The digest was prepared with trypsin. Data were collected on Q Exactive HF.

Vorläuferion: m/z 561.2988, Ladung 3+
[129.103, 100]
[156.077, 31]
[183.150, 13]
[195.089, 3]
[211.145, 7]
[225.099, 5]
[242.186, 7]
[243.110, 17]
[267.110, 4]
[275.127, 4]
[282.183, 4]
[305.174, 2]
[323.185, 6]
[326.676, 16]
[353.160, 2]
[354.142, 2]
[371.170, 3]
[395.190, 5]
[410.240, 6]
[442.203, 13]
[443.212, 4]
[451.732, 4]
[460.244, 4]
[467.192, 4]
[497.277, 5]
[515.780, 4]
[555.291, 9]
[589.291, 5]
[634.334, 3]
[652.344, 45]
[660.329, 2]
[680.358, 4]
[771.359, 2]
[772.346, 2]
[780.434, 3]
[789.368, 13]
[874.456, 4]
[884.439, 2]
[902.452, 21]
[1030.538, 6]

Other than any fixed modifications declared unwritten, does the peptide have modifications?
No, none to report.

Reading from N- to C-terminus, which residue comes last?
H, histidine.

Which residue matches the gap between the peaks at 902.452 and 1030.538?
The interval measures 128.086 and matches lysine (K), residue mass 128.095.

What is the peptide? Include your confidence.
KGHHEAELKPLAQSH
Assignment confidence: 99%

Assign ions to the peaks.
ion	m/z
y1	156.077
internal-PL-CO	183.150
internal-GH	195.089
internal-PL	211.145
y2-H2O	225.099
internal-LK	242.186
y2	243.110
internal-HE	267.110
internal-HH	275.127
internal-PLA	282.183
b3-H2O	305.174
b3	323.185
y6++	326.676
y3-H2O	353.160
y3-NH3	354.142
y3	371.170
b7++	395.190
internal-PLAQ	410.240
y4	442.203
b4-NH3	443.212
b8++	451.732
b4	460.244
internal-HEAE	467.192
internal-PLAQS	497.277
b9++	515.780
y5	555.291
b5	589.291
y6-H2O	634.334
y6	652.344
b6	660.329
y12++	680.358
b7-H2O	771.359
b7-NH3	772.346
y7	780.434
b7	789.368
a8	874.456
b8-H2O	884.439
b8	902.452
b9	1030.538